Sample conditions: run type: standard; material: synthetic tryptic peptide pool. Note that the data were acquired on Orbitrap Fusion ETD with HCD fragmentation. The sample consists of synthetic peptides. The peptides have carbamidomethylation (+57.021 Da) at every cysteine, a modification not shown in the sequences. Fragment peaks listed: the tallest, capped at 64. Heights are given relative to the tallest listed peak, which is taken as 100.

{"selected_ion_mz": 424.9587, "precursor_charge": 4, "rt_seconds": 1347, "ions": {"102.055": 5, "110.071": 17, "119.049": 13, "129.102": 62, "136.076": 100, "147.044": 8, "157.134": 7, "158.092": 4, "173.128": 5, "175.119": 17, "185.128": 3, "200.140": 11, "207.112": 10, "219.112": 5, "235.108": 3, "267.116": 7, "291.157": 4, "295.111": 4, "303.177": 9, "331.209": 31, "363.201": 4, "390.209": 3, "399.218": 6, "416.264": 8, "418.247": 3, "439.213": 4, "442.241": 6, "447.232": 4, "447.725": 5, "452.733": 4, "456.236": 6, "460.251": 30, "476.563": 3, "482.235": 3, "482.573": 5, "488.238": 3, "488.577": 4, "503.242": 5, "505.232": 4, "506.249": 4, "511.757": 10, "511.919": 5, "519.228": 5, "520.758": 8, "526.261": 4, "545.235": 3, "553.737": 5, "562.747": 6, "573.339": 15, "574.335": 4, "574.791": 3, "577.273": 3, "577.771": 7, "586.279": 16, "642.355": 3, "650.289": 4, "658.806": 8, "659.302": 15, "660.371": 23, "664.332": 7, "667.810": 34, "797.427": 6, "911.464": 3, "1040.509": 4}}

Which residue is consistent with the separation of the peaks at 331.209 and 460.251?
The difference is 129.042, which corresponds to glutamate (E), residue mass 129.043.

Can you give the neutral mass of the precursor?
Neutral mass: 1695.806 Da; formula: (m/z − 1.00728) × 4.

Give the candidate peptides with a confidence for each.
YAKYMENHSIEGVR
Probability correct: 99%

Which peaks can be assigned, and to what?
102.055 = imm(E); 110.071 = imm(H); 136.076 = imm(Y); 158.092 = y1-NH3; 175.119 = y1; 200.140 = AK internal; 207.112 = a2; 235.108 = b2; 267.116 = YM-CO internal; 295.111 = YM internal; 331.209 = y3; 363.201 = b3; 390.209 = y7-H2O++; 399.218 = y7++; 442.241 = y4-H2O; 447.232 = y8-H2O++; 447.725 = y8-NH3++; 456.236 = y8++; 460.251 = y4; 488.238 = y12+++; 488.577 = y12+++ isotope; 511.757 = y9-H2O++; 511.919 = y13+++; 519.228 = b8++; 520.758 = y9++; 526.261 = b4; 553.737 = b9-H2O++; 562.747 = b9++; 573.339 = y5; 574.335 = y5 isotope; 577.273 = y10-H2O++; 577.771 = y10-NH3++; 586.279 = y10++; 642.355 = y6-H2O; 658.806 = y11-H2O++; 659.302 = y11-NH3++; 660.371 = y6; 667.810 = y11++; 797.427 = y7; 911.464 = y8; 1040.509 = y9

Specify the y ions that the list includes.
y1, y3, y4, y5, y6, y7, y8, y9, y10, y11, y12 and y13.